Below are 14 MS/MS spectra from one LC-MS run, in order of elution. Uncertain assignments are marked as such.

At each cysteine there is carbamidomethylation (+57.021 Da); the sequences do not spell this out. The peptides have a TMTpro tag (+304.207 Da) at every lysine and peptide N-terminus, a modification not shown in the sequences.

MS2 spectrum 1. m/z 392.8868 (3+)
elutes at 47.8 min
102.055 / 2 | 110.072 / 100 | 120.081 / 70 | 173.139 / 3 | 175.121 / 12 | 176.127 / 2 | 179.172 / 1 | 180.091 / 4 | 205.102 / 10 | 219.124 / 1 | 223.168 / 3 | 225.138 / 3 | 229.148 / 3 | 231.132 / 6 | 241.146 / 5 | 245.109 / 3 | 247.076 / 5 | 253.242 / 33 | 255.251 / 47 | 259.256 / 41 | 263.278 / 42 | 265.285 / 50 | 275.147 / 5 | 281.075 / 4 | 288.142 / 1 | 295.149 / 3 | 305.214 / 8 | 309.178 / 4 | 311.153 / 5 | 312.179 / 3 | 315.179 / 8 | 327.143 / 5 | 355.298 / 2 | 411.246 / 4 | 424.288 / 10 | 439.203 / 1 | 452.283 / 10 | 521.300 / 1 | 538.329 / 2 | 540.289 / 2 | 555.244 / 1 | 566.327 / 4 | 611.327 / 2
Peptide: FNAEVHR
Estimated confidence: fairly high
Peak labels: 102.055 Imm-E | 110.072 Imm-H | 120.081 Imm-F | 175.121 y1 | 295.149 y2-NH3 | 305.214 cleaved tag | 312.179 y2 | 411.246 y3 | 424.288 a1 | 452.283 b1 | 538.329 a2 | 540.289 y4 | 566.327 b2 | 611.327 y5

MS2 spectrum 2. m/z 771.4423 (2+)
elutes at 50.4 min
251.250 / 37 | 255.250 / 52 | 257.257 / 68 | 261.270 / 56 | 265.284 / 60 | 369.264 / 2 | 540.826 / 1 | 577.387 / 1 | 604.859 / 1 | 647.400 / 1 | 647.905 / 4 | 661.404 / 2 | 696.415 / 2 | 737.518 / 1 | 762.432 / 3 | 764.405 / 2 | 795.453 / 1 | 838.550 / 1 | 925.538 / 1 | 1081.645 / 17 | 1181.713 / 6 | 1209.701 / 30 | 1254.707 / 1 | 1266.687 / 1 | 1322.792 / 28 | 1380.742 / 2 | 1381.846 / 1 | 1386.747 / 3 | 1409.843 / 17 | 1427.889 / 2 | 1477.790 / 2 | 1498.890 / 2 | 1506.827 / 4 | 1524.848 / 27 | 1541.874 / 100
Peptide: KTQDQISN
Estimated confidence: high
Peak labels: 696.415 b7-H2O^2+ | 737.518 b1 | 762.432 parent-H2O^2+ | 838.550 b2 | 1081.645 b4 | 1181.713 a5 | 1209.701 b5 | 1322.792 b6 | 1409.843 b7 | 1541.874 parent

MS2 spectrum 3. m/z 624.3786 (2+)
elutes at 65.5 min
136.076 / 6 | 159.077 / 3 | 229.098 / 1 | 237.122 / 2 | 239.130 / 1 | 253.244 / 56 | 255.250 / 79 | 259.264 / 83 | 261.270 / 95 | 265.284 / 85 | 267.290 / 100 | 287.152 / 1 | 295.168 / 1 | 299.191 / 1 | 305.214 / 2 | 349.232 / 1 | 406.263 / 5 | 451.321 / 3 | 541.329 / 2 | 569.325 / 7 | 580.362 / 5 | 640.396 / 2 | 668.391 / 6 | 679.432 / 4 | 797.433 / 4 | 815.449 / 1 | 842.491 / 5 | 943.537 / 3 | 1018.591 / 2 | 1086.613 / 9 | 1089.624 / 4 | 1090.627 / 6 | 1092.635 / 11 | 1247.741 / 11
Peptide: IAAQGEVVR at M+1
Estimated confidence: low
Peak labels: 305.214 cleaved tag

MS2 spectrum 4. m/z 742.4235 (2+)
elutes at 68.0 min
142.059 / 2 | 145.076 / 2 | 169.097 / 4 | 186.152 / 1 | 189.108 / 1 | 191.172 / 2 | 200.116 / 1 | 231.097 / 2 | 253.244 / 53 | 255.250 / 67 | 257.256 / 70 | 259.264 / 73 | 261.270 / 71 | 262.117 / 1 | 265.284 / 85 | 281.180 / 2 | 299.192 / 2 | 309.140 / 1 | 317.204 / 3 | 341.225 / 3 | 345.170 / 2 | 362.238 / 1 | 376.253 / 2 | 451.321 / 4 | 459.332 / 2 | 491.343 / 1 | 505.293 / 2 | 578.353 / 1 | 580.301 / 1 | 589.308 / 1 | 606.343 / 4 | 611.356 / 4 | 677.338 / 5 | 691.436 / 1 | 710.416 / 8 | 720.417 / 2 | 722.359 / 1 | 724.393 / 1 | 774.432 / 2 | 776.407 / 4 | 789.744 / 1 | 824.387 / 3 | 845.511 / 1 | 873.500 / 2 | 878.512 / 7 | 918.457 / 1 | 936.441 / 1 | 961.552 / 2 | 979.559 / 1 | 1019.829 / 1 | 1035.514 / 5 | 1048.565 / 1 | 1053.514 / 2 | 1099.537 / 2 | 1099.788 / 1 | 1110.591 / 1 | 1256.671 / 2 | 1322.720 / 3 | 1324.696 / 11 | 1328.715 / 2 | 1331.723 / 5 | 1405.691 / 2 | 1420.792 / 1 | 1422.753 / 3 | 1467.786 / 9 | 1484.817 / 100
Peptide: AETPAVCK
Estimated confidence: medium
Peak labels: 376.253 b1 | 451.321 y1 | 505.293 b2 | 578.353 a3 | 606.343 b3 | 611.356 y2 | 710.416 y3 | 774.432 b5 | 845.511 a6 | 873.500 b6 | 878.512 y5 | 961.552 y6-H2O | 979.559 y6

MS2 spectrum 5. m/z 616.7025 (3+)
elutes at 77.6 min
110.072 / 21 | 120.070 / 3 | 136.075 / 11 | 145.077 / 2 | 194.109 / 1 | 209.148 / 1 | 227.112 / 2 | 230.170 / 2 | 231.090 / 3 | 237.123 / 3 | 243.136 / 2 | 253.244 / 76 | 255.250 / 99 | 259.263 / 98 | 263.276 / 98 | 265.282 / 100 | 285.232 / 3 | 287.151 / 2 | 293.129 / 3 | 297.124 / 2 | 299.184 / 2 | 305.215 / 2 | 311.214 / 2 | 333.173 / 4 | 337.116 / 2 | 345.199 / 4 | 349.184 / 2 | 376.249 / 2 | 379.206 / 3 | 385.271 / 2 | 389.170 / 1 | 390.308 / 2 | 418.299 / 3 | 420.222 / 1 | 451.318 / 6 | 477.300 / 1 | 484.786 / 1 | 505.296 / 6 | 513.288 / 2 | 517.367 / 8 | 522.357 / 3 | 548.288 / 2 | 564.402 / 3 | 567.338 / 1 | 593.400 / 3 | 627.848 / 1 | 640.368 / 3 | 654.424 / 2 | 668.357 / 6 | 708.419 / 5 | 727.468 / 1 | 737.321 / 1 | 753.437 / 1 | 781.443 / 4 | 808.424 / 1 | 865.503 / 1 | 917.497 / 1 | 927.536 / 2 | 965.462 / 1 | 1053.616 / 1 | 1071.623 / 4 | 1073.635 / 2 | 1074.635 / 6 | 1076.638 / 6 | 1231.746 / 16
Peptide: LVHGQEGLDAAK at M+2
Estimated confidence: fairly high
Peak labels: 110.072 Imm-H | 305.215 cleaved tag | 390.308 a1 | 418.299 b1 | 451.318 y1 | 484.786 b6^2+ | 513.288 b7^2+ | 517.367 b2 | 522.357 y2 | 593.400 y3 | 654.424 b3 | 708.419 y4

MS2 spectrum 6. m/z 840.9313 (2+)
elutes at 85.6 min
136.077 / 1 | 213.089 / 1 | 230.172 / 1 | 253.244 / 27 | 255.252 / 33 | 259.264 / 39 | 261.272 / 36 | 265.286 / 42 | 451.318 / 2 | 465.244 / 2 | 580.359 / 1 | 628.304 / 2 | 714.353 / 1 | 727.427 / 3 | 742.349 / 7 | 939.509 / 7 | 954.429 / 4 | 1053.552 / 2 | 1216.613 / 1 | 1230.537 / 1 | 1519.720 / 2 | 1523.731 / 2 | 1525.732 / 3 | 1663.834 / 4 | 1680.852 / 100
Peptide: CYNPDFEK
Estimated confidence: fairly high
Peak labels: 136.077 Imm-Y | 451.318 y1 | 465.244 b1 | 580.359 y2 | 628.304 b2 | 714.353 a3 | 727.427 y3 | 742.349 b3 | 939.509 y5 | 954.429 b5 | 1053.552 y6 | 1216.613 y7 | 1230.537 b7 | 1680.852 parent

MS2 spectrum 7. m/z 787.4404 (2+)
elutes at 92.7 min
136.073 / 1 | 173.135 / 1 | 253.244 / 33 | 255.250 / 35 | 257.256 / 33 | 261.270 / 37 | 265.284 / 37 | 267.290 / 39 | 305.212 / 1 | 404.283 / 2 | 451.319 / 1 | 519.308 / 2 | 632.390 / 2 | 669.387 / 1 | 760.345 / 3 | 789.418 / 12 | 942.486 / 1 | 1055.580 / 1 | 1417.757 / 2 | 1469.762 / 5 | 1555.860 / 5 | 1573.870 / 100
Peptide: VDLGSESMK
Estimated confidence: medium
Peak labels: 305.212 cleaved tag | 404.283 b1 | 451.319 y1 | 519.308 b2 | 632.390 b3 | 669.387 y3 | 942.486 y6 | 1055.580 y7 | 1573.870 parent

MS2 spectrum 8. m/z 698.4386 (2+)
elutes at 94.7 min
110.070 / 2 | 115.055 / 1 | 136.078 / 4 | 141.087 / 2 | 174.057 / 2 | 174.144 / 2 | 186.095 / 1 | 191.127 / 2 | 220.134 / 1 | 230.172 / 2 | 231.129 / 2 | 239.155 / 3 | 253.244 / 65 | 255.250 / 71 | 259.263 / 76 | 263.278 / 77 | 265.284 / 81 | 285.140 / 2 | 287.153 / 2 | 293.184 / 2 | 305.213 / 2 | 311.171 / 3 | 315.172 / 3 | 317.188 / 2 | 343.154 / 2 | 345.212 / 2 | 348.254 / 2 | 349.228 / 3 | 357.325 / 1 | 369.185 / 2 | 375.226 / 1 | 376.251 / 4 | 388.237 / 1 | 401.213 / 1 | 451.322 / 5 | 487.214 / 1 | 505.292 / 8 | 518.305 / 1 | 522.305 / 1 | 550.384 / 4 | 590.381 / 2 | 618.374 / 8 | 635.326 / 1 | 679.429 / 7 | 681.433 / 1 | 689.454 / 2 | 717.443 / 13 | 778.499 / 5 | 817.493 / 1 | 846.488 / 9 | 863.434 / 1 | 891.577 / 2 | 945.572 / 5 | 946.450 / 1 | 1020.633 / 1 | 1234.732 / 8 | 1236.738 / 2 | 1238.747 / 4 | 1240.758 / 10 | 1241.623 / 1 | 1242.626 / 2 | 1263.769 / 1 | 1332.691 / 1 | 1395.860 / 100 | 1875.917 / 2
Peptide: AELVEVK
Estimated confidence: fairly high
Peak labels: 305.213 cleaved tag | 348.254 a1 | 376.251 b1 | 451.322 y1 | 505.292 b2 | 550.384 y2 | 590.381 a3 | 618.374 b3 | 679.429 y3 | 689.454 a4 | 717.443 b4 | 778.499 y4 | 846.488 b5 | 891.577 y5 | 945.572 b6 | 1020.633 y6 | 1395.860 parent

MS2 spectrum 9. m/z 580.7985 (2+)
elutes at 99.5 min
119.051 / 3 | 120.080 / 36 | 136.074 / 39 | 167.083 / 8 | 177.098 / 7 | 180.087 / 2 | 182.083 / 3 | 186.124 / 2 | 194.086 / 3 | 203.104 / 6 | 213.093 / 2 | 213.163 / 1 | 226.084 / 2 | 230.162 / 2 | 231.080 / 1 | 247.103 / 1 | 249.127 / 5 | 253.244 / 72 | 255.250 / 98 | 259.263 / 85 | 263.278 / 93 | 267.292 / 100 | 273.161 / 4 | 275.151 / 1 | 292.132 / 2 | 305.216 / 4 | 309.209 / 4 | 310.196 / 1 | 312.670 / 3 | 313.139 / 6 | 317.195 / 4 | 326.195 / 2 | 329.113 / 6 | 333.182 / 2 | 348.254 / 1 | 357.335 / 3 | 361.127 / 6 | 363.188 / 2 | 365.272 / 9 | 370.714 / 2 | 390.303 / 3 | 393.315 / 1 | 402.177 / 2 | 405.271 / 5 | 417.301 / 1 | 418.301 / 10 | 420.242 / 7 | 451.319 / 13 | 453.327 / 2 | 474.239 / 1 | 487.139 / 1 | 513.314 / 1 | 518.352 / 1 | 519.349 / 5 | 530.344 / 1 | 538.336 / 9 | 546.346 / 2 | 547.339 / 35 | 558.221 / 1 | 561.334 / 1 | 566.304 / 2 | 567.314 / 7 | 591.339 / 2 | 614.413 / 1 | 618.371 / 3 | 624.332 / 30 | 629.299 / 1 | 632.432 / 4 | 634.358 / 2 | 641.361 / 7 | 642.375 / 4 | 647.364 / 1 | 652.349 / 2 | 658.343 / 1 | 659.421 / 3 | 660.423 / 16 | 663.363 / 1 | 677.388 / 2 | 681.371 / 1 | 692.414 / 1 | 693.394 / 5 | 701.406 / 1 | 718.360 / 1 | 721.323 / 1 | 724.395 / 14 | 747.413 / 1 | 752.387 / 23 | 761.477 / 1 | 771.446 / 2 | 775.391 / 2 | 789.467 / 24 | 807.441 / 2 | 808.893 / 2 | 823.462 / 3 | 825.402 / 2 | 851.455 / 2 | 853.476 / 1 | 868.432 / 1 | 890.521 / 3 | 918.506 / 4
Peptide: DFGQVQY
Estimated confidence: very low
Peak labels: 120.080 Imm-F | 136.074 Imm-Y | 182.083 y1 | 292.132 y2-H2O | 305.216 cleaved tag | 420.242 b1 | 567.314 b2 | 624.332 b3 | 724.395 a4 | 752.387 b4 | 823.462 a5 | 851.455 b5

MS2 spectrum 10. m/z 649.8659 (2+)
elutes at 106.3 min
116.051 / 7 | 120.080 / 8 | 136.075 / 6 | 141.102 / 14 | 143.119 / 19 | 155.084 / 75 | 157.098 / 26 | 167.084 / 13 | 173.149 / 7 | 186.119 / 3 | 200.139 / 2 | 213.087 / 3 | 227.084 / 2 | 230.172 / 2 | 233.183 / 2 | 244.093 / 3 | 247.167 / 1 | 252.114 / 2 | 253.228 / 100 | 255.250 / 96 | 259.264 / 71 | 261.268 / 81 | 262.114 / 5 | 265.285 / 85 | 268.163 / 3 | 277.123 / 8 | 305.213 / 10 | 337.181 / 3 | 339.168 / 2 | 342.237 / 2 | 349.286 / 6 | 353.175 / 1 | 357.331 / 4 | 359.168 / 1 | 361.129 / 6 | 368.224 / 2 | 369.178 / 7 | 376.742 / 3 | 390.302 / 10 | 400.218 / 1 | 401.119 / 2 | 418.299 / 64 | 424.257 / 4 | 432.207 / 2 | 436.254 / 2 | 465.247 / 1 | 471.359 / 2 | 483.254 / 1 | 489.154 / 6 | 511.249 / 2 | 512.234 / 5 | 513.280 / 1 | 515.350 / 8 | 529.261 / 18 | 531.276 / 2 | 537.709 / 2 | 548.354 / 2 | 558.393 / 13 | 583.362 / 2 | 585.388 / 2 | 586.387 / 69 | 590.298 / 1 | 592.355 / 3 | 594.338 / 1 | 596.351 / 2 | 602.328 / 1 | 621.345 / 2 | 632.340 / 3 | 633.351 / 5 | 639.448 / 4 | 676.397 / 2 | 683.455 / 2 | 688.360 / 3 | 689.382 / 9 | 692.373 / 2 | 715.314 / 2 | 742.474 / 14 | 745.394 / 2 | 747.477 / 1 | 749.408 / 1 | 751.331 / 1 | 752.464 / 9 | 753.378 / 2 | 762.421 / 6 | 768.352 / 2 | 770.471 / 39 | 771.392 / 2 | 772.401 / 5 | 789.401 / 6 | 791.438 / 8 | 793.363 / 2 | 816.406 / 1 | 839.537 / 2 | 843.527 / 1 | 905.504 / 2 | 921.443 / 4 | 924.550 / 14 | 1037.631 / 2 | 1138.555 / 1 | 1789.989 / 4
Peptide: LPAPSPGLQD
Estimated confidence: high
Peak labels: 244.093 y2-H2O | 268.163 int. PGL | 305.213 cleaved tag | 339.168 int. PSPG | 390.302 a1 | 418.299 b1 | 432.207 y4 | 511.249 y5-H2O | 512.234 y5-NH3 | 515.350 b2 | 529.261 y5 | 558.393 a3 | 586.387 b3 | 742.474 a5 | 752.464 b5-H2O | 770.471 b5 | 924.550 b7 | 1037.631 b8

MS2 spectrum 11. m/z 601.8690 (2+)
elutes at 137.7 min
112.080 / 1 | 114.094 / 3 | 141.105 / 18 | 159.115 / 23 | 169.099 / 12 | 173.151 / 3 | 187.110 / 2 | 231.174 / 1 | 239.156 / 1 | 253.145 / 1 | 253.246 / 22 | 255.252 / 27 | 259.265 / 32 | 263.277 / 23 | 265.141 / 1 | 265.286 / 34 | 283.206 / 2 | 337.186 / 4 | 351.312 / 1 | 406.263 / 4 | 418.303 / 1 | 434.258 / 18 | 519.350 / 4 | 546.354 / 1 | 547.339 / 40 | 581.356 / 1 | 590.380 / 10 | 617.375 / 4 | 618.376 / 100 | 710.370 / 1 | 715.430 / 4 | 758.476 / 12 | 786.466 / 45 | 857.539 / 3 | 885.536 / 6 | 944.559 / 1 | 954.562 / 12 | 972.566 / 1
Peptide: ELAPAVSVL
Estimated confidence: high
Peak labels: 406.263 a1 | 434.258 b1 | 519.350 a2 | 547.339 b2 | 590.380 a3 | 618.376 b3 | 715.430 b4 | 758.476 a5 | 786.466 b5 | 857.539 a6 | 885.536 b6 | 954.562 b7-H2O | 972.566 b7

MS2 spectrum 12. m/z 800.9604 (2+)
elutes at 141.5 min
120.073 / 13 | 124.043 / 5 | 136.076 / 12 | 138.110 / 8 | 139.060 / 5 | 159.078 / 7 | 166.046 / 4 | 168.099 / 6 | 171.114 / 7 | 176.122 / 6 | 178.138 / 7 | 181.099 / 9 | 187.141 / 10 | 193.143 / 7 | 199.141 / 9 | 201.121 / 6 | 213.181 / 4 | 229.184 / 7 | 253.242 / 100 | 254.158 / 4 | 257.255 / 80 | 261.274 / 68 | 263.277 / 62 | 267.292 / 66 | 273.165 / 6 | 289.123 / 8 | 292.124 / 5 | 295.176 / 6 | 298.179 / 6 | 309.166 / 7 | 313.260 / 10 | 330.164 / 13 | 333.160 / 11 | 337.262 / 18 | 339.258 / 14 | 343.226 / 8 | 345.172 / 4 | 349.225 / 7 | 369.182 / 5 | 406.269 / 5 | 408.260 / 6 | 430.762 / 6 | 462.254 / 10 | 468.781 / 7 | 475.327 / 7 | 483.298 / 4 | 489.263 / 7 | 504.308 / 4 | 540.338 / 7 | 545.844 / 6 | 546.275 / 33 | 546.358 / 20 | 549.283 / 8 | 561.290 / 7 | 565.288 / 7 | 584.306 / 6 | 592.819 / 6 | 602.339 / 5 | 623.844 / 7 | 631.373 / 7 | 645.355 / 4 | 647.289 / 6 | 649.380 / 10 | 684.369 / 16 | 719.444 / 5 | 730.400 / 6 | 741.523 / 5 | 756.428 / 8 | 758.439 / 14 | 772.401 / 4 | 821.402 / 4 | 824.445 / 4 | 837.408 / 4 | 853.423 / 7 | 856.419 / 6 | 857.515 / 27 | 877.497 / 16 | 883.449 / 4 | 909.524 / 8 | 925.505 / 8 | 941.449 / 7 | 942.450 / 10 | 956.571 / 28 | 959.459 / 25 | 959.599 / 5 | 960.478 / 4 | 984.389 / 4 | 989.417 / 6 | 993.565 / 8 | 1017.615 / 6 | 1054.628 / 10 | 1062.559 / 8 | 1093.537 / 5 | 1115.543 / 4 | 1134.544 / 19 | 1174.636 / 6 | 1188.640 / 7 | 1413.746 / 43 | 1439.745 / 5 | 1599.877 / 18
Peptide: VAAPDVVVPTLDT
Estimated confidence: medium
Peak labels: 330.164 y3-H2O | 475.327 b2 | 546.275 y5 | 546.358 b3 | 645.355 y6 | 758.439 b5 | 857.515 b6 | 956.571 b7

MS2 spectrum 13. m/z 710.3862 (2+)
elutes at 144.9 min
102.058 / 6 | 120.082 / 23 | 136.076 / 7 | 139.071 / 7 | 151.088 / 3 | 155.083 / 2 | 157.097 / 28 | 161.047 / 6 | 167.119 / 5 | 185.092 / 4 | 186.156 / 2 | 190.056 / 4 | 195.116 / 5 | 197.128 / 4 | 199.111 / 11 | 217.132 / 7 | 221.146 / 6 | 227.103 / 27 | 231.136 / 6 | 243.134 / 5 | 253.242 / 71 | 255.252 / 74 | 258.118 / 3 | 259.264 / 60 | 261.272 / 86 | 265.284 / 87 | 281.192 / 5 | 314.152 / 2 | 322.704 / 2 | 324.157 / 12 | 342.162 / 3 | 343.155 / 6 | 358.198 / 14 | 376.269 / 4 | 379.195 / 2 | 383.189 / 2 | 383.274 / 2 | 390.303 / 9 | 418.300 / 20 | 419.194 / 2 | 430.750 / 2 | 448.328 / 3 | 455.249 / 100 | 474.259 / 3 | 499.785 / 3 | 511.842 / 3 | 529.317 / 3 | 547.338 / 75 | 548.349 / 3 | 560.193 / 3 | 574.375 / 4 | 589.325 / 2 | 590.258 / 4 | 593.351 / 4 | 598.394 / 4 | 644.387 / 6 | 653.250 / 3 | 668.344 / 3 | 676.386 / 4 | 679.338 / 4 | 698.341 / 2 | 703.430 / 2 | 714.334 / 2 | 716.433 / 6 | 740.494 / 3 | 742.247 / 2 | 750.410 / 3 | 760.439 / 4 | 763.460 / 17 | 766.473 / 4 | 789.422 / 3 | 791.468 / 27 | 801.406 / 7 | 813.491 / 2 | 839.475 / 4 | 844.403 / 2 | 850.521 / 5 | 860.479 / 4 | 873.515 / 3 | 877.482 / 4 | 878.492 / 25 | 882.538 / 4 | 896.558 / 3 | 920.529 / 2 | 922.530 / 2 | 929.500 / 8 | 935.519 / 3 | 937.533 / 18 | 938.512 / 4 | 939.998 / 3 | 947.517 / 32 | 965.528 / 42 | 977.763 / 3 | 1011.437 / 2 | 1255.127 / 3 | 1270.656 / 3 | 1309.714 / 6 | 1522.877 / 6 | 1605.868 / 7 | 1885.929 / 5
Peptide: IEPFSSPPEL
Estimated confidence: high
Peak labels: 120.082 Imm-F | 243.134 y2-H2O | 324.157 int. PPE | 358.198 y3 | 390.303 a1 | 418.300 b1 | 419.194 int. PFSS | 455.249 y4 | 547.338 b2 | 644.387 b3 | 791.468 b4 | 860.479 b5-H2O | 878.492 b5 | 937.533 a6 | 947.517 b6-H2O | 965.528 b6 | 1270.656 b9-H2O

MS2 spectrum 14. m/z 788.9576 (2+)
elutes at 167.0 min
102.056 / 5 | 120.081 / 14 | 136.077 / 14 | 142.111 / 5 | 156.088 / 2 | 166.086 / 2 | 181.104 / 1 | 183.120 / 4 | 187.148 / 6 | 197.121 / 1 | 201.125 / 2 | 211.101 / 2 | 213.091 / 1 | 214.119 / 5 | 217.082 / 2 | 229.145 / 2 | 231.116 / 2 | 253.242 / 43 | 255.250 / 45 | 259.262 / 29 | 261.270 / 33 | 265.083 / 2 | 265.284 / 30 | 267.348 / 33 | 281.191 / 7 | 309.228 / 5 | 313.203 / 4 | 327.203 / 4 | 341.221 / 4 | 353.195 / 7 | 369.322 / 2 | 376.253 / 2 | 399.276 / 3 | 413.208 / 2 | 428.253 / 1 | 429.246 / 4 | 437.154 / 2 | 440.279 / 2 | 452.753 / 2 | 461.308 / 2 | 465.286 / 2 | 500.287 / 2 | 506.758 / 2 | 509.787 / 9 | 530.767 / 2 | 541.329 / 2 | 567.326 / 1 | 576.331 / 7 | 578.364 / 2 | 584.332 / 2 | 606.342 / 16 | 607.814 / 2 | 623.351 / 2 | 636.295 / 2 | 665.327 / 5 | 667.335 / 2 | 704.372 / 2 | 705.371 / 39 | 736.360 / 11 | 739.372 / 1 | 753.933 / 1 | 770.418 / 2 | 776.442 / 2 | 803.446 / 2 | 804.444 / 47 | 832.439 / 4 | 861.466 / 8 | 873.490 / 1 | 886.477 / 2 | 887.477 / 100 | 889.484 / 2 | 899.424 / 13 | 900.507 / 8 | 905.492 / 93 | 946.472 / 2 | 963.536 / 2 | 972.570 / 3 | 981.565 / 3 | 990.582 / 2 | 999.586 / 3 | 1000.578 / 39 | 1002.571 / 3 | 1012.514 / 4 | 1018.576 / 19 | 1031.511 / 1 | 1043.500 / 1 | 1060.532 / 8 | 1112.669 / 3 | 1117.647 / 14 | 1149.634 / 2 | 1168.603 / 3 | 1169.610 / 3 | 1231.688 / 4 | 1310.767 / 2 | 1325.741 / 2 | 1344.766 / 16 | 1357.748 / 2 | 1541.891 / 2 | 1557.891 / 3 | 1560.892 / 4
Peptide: GVDEVTIVNILT
Estimated confidence: high
Peak labels: 102.056 y1-H2O | 201.125 int. VT | 214.119 int. VN | 327.203 int. IVN | 341.221 int. NIL | 428.253 int. TIVN | 461.308 b2 | 541.329 y5-H2O | 576.331 b3 | 705.371 b4 | 804.444 b5 | 887.477 b6-H2O | 905.492 b6 | 990.582 a7 | 1000.578 b7-H2O | 1018.576 b7 | 1117.647 b8 | 1231.688 b9 | 1344.766 b10

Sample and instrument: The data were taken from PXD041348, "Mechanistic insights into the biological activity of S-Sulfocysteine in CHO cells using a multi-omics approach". The biological source of the sample is Cricetulus griseus. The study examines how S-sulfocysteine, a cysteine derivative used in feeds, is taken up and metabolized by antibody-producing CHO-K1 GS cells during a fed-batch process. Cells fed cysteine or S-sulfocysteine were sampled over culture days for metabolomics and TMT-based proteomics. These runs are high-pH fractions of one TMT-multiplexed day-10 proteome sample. Sample conditions: run type: fraction series; strain: CHO-K1 GS; material: cells; extract: tryptic peptides, high pH reversed-phase fraction; fraction: fraction 2. The enzyme used for digestion was trypsin. Spectra from timsTOF Pro.